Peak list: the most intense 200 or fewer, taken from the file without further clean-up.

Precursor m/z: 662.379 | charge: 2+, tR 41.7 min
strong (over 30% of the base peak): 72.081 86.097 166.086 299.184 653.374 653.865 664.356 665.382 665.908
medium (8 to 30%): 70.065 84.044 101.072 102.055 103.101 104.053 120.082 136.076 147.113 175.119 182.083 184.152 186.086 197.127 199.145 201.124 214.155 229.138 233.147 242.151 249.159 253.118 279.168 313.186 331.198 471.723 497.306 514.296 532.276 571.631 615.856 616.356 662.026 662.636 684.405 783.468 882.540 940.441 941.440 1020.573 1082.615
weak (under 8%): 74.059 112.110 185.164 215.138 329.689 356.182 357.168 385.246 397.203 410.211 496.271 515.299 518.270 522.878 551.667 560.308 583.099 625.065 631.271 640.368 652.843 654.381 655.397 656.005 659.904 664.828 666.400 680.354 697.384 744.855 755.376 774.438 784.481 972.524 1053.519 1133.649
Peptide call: QLAEVVGIPLER
Probability: 99%
Modified residues: none | Matched intensity: 34% | Backbone bonds with an ion: 8 of 11 | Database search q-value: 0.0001 | Protein's organism: Methylotuvimicrobium alcaliphilum | Precursor neutral mass: 1322.743 Da
Peak annotations: Imm-P at 70.065 | Imm-V at 72.081 | Imm-E-H2O at 84.044 | Imm-L/I at 86.097 | a1 at 101.072 | Imm-E at 102.055 | y1 at 175.119 | a2 at 214.155 | b2 at 242.151 | b3 at 313.186 | y4 at 514.296 | y4 isotope at 515.299 | b6 at 640.368 | prec-H2O++ at 653.374 | prec-NH3++ at 653.865 | y6-H2O at 666.400 | b7-NH3 at 680.354 | y6 at 684.405 | b7 at 697.384 | y7 at 783.468 | y8 at 882.540 | y10 at 1082.615

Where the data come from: The specimen is from Methylotuvimicrobium alcaliphilum 20Z. Experimental condition: material: cells; medium: Pi medium with methane. Digestion was done with trypsin. Data were collected on 6550 iFunnel Q-TOF LC/MS.